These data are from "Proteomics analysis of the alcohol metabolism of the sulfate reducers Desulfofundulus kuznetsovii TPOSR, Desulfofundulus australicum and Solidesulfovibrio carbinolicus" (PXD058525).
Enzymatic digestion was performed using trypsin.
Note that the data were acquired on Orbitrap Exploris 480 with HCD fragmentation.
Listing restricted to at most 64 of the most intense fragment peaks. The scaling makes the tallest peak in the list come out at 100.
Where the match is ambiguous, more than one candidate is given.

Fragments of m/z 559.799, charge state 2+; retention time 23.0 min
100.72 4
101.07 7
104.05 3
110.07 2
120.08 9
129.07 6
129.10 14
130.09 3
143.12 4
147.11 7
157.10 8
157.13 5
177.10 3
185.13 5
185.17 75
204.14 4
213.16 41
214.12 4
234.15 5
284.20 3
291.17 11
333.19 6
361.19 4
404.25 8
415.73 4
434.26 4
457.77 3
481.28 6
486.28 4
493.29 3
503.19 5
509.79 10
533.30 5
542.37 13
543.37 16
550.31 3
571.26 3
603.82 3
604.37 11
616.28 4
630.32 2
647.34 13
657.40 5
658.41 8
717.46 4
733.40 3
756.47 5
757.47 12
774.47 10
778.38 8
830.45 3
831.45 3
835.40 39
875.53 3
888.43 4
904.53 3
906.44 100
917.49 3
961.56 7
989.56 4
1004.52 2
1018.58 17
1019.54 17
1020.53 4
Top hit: VLAGMNELSGK
Conf.: 99%
PTMs: none
Formula: C47H83N13O16S
Theoretical neutral mass: 1117.5801 Da
Cleavages seen: 9 of 10
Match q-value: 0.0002
Stretches of unproven order: V1-L2
Identified fragments:
100.72 4 unassigned
101.07 7 int AG-CO
104.05 3 M immonium
110.07 2 unassigned
120.08 9 unassigned
129.07 6 int AG
129.10 14 y1-H2O
130.09 3 y1-NH3
143.12 4 unassigned
147.11 7 y1
157.10 8 unassigned
157.13 5 int LA-CO
177.10 3 unassigned
185.13 5 int LA
185.17 75 a2
204.14 4 y2
213.16 41 b2
214.12 4 unassigned
234.15 5 unassigned
284.20 3 b3
291.17 11 y3
333.19 6 unassigned
361.19 4 unassigned
404.25 8 y4
415.73 4 unassigned
434.26 4 unassigned
457.77 3 unassigned
481.28 6 unassigned
486.28 4 unassigned
493.29 3 unassigned
503.19 5 unassigned
509.79 10 unassigned
533.30 5 y5
542.37 13 unassigned
543.37 16 unassigned
550.31 3 unassigned
571.26 3 unassigned
603.82 3 unassigned
604.37 11 unassigned
616.28 4 unassigned
630.32 2 y6-NH3
647.34 13 y6
657.40 5 unassigned
658.41 8 unassigned
717.46 4 unassigned
733.40 3 unassigned
756.47 5 unassigned
757.47 12 unassigned
774.47 10 unassigned
778.38 8 y7
830.45 3 unassigned
831.45 3 unassigned
835.40 39 y8
875.53 3 unassigned
888.43 4 y9-H2O
904.53 3 unassigned
906.44 100 y9
917.49 3 unassigned
961.56 7 unassigned
989.56 4 unassigned
1004.52 2 unassigned
1018.58 17 unassigned
1019.54 17 unassigned
1020.53 4 unassigned